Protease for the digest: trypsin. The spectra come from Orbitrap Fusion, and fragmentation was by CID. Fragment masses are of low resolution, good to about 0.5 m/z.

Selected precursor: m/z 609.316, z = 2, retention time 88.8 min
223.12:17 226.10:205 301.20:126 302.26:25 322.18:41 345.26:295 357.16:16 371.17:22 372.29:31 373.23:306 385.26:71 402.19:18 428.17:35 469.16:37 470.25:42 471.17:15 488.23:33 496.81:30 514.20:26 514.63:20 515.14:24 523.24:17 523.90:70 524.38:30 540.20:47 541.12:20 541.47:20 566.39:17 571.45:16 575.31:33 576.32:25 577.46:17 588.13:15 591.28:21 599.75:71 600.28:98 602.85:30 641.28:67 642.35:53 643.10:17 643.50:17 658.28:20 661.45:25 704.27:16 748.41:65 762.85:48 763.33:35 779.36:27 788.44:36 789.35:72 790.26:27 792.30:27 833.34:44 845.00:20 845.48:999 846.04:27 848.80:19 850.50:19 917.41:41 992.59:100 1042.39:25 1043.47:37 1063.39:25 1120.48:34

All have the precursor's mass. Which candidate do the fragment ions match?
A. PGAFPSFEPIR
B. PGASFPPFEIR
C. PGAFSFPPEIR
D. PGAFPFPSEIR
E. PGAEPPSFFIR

Answer: A
Looking at matched b and y ions, we get 15 for A, 7 for B, 10 for C, 11 for D and 6 for E.

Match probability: 0.99
What each peak is:
mz,ion
226.10,b3
345.26,a4
373.23,b4
385.26,y3
470.25,b5
471.17,b5 M+1
496.81,y8 2+
514.20,y4
600.28,precursor-H2O 2+
661.45,y5
748.41,y6
833.34,b8
845.48,y7
992.59,y8
1043.47,b10